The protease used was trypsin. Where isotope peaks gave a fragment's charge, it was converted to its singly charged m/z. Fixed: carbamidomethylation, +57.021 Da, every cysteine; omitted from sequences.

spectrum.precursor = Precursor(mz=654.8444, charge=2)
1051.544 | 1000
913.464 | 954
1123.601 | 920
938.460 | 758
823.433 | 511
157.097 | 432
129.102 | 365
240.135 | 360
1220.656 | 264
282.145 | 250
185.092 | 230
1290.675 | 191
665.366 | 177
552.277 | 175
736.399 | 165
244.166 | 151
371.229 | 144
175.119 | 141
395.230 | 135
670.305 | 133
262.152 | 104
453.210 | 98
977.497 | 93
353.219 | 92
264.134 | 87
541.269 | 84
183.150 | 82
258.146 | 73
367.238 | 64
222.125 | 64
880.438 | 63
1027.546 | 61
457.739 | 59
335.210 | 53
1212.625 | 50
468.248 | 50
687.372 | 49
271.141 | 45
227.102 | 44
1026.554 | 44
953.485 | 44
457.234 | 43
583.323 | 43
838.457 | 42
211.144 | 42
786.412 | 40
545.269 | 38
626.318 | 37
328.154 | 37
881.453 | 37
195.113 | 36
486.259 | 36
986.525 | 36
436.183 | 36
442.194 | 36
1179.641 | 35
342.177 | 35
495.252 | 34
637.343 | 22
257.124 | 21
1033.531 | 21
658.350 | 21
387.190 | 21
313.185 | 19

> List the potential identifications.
{"EKLDSAIVYDR": "99%"}

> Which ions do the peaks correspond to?
175.119,y(1)
453.210,y(3)
552.277,y(4)
665.366,y(5)
736.399,y(6)
823.433,y(7)
938.460,y(8)
1051.544,y(9)
1179.641,y(10)
258.146,b(2)
371.229,b(3)
486.259,b(4)
436.183,y(3)-NH3
1033.531,y(9)-H2O
240.135,b(2)-H2O
353.219,b(3)-H2O
468.248,b(4)-H2O
626.318,b(6)-H2O
387.190,internal LDSA

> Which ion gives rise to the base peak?
That's y(9) at m/z 1051.544, in other words the last 9 residues (LDSAIVYDR), charge 1+.

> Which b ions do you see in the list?
b2, b3 and b4.